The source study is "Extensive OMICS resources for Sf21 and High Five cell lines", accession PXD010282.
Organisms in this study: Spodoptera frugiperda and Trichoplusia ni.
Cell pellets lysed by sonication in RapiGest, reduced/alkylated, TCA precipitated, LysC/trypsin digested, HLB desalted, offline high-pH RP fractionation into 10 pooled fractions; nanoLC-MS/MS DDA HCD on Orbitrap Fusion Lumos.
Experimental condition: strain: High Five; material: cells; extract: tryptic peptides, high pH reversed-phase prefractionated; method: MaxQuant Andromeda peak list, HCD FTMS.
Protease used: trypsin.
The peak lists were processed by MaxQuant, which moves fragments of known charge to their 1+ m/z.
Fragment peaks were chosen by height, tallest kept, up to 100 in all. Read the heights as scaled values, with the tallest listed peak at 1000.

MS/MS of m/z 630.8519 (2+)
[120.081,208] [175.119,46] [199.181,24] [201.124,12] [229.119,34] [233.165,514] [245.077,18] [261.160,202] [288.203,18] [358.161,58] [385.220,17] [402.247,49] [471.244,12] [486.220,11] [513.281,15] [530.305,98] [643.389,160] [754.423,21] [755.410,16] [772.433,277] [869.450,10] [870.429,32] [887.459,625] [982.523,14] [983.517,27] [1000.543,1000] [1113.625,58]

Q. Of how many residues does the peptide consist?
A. The peptide is 10 residues long.

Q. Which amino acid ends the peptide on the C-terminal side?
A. The residue is arginine (R).

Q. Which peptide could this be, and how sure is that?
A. FIIDELQNLR (confidence 99%)

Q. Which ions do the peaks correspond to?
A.
175.119: y1
288.203: y2
402.247: y3
530.305: y4
643.389: y5
772.433: y6
887.459: y7
1000.543: y8
1113.625: y9
261.160: b2
385.220: y3-NH3
513.281: y4-NH3
754.423: y6-H2O
755.410: y6-NH3
869.450: y7-H2O
870.429: y7-NH3
983.517: y8-NH3
233.165: a2
201.124: internal ID-CO
229.119: internal ID
245.077: internal DE
358.161: internal IDE
471.244: internal IIDE
486.220: internal DELQ
120.081: F immonium

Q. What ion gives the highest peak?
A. You are looking at y8 at m/z 1000.543, which corresponds to the last 8 residues (IDELQNLR), charge 1+.

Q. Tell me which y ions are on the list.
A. y1, y2, y3, y4, y5, y6, y7, y8 and y9.